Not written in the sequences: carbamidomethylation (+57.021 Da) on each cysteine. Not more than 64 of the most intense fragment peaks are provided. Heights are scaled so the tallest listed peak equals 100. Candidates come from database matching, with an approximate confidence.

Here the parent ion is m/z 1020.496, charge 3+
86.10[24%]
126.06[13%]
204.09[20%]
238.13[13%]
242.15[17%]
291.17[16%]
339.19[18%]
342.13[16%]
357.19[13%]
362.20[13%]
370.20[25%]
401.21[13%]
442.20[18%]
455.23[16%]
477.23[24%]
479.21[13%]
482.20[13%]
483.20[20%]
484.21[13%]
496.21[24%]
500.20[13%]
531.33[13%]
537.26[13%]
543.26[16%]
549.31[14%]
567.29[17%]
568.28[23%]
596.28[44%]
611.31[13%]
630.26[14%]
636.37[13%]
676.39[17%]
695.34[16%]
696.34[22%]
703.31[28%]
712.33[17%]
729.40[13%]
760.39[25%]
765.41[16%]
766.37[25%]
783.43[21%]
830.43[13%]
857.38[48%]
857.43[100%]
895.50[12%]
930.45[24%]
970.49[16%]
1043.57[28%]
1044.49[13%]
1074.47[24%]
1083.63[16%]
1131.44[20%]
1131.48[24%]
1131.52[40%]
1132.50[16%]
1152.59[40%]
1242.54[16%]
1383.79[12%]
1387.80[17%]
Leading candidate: QQQDLVAFLQLVGCSLQGGCPGPEDAGSK (strong, 90%)
Formula: C129H207N37O45S2
Explained intensity: 32%
Bonds covered: 11 of 28
Source protein: Gasdermin-E (GSDME, O60443)
Position in protein: 352-380
Species: Homo sapiens
Assigned peaks: 291.17 y3, 362.20 y4, 477.23 y5, 703.31 y7, 857.38 y9, 1074.47 y11, 1131.48 y12, 500.20 b4, 930.45 b8, 1043.57 b9, 1383.79 b12, 482.20 b4-H2O, 596.28 b5-NH3, 695.34 b6-NH3, 766.37 b7-NH3, 357.19 a3, 86.10 L/I immonium

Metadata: The sample was sourced from Homo sapiens. Cleaved with trypsin. Instrument of acquisition: TripleTOF 5600.